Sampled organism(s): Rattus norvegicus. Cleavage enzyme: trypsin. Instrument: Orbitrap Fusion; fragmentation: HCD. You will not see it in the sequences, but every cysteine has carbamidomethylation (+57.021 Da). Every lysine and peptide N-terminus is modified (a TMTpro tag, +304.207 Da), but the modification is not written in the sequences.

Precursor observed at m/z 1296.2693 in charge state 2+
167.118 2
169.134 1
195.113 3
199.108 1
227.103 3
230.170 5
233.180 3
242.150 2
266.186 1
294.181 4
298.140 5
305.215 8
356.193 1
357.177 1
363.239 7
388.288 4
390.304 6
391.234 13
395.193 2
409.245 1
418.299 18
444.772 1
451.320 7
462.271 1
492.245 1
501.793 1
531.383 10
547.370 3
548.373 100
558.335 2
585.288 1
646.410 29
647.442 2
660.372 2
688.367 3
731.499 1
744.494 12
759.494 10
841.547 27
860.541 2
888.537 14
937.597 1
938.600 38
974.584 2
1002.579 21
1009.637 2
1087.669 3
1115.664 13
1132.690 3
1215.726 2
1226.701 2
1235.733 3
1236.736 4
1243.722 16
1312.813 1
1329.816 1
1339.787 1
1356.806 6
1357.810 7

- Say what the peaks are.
  y1: 451.320
y2: 548.373
y3: 647.442
y4: 744.494
y5: 841.547
y6: 938.600
y7: 1009.637
y9: 1235.733
b1: 418.299
b2: 531.383
b3: 646.410
b4: 759.494
b5: 888.537
b6: 1002.579
b7: 1115.664
b8: 1243.722
b9: 1356.806
b8-NH3: 1226.701
b9-NH3: 1339.787
a1: 390.304
a4: 731.499
a5: 860.541
a6: 974.584
a7: 1087.669
a8: 1215.726
internal PP-CO: 167.118
internal PP: 195.113
internal PE-CO: 199.108
internal PE: 227.103
internal IQ: 242.150
internal PPV: 294.181
internal PEA: 298.140
internal NIQ: 356.193
internal LEN: 357.177
internal PPPV: 391.234
internal PEAP: 395.193
internal PEAPP: 492.245
whole tag: 305.215
y9 iso1: 1236.736
b9 iso1: 1357.810

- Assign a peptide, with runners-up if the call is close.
  LLDLENIQIPEAPPPVPK 99%

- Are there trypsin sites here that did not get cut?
  None.